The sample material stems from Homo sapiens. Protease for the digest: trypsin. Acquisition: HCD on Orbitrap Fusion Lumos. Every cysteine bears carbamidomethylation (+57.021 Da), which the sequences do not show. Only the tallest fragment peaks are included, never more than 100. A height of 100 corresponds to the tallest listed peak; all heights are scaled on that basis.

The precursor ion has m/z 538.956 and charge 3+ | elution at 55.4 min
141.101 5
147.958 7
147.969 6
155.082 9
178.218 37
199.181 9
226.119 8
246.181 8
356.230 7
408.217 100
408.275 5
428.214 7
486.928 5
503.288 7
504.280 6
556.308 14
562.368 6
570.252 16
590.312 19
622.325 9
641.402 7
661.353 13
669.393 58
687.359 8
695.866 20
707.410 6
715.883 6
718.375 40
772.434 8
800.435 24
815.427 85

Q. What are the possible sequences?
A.
#1 K[+114.0429]IAELMPGASGAEVK, almost certain

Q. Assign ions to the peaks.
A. {"internal-PG": 155.082, "internal-PGA": 226.119, "y2": 246.181, "b2": 356.230, "y9^2": 408.217, "y5": 503.288, "b4": 556.308, "y6": 590.312, "a5": 641.402, "y7": 661.353, "b5": 669.393, "y8": 718.375, "b6": 800.435, "y9": 815.427}

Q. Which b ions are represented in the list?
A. b2, b4, b5 and b6.

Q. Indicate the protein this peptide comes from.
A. 26S proteasome regulatory subunit 8 (PSMC5, P62195), residues 346 to 360.